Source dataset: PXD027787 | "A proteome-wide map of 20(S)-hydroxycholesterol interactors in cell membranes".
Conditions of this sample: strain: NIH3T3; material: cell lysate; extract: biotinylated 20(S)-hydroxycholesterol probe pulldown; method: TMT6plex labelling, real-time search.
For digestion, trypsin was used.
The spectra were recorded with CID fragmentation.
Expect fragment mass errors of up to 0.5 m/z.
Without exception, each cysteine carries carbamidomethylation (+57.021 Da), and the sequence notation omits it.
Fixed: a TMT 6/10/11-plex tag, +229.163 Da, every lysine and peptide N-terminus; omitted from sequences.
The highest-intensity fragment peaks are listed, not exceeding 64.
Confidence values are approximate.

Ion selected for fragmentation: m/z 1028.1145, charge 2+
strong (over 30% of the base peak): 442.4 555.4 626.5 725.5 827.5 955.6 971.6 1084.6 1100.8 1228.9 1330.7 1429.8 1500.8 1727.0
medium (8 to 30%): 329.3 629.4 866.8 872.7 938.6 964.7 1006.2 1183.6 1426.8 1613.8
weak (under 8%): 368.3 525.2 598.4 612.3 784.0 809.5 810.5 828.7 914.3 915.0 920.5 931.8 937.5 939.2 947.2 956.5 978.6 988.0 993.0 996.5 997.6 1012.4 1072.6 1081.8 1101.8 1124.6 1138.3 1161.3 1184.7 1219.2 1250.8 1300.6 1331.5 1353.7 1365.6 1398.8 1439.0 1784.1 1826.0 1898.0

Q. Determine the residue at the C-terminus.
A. R = arginine.

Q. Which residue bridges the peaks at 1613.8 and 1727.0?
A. Taking the difference yields 113.2, in agreement with leucine or isoleucine (L/I), residue mass 113.1.

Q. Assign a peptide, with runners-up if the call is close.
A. VLLAVFVEQPTPFLPR
Match probability: 99%

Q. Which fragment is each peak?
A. 629.4: y5; 827.5: y7; 955.6: y8; 1084.6: y9; 1183.6: y10; 1330.7: y11; 1429.8: y12; 1500.8: y13; 1613.8: y14; 1727.0: y15; 329.3: b1; 442.4: b2; 555.4: b3; 626.5: b4; 725.5: b5; 872.7: b6; 971.6: b7; 1100.8: b8; 1228.9: b9; 1426.8: b11; 1784.1: b14; 368.3: y3-NH3; 612.3: y5-NH3; 809.5: y7-H2O; 937.5: y8-H2O; 938.6: y8-NH3; 1398.8: a11; 828.7: y7 13C; 956.5: y8 13C; 1101.8: b8 13C; 1184.7: y10 13C; 1331.5: y11 13C

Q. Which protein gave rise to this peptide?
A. Multifunctional procollagen lysine hydroxylase and glycosyltransferase LH3 (Plod3, Q9R0E1), residues 301 to 316.

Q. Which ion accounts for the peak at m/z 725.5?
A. m/z 725.5 is b5: the first 5 residues (VLLAV), charge 1+.

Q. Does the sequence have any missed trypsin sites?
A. It has none.